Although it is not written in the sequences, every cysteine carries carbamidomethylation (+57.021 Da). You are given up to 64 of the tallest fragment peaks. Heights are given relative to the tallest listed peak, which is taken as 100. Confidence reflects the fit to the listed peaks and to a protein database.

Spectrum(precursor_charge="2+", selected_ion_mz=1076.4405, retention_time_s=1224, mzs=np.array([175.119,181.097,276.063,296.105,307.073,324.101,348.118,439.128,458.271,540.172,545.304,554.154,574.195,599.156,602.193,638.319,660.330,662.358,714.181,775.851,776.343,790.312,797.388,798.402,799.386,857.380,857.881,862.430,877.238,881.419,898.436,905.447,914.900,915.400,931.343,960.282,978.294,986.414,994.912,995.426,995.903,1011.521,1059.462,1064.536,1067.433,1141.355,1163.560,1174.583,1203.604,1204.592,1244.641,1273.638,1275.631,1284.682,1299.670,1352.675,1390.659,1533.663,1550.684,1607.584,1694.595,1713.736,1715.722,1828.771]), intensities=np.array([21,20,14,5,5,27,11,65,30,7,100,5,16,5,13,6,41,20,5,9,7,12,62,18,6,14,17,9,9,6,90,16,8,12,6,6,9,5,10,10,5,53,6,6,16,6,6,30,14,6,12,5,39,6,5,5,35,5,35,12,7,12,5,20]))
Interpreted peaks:
175.119  y1 +R
458.271  y4 +PSV
545.304  y5 +S
660.330  y6 +D
797.388  y7 +H
898.436  y8 +T
1011.521  y9 +L
1174.583  y10 +Y
1275.631  y11 +T
638.319  y11(2+)
1390.659  y12 +D
1550.684  y13 +C
775.851  y13(2+)
1713.736  y14 +Y
857.380  y14(2+)
1828.771  y15 +D
914.900  y15(2+)
994.912  y16(2+) +C
324.101  b2 +YC
439.128  b3 +D
602.193  b4 +Y
978.294  b7 +CDT
1141.355  b8 +Y
1607.584  b12
1694.595  b13 +S
1533.663  y13-NH3
960.282  b7-H2O
296.105  a2
574.195  a4
1067.433  precursor-H2O(2+)
276.063  internal-CD
540.172  internal-YCDT
554.154  internal-DYCD
599.156  internal-CDYC
857.881  y14(2+)+i
915.400  y15(2+)+i
Sequence: YCDYCDTYLTHDSPSVR
Certainty: 0.99
Mods: only the fixed ones
Calculated mass: 2150.8674 Da
Precursor mass error: -0.4 ppm
Protein's organism: Homo sapiens
Order not fixed by the main ion series: P14-V16

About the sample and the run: The material is from Homo sapiens. Conditions of this sample: run type: fraction series; strain: Hep3B; material: cells; health: hepatocellular carcinoma; method: Q Exactive, data-dependent LC-MS/MS; fraction: fraction 22. How were the ions fragmented? By HCD.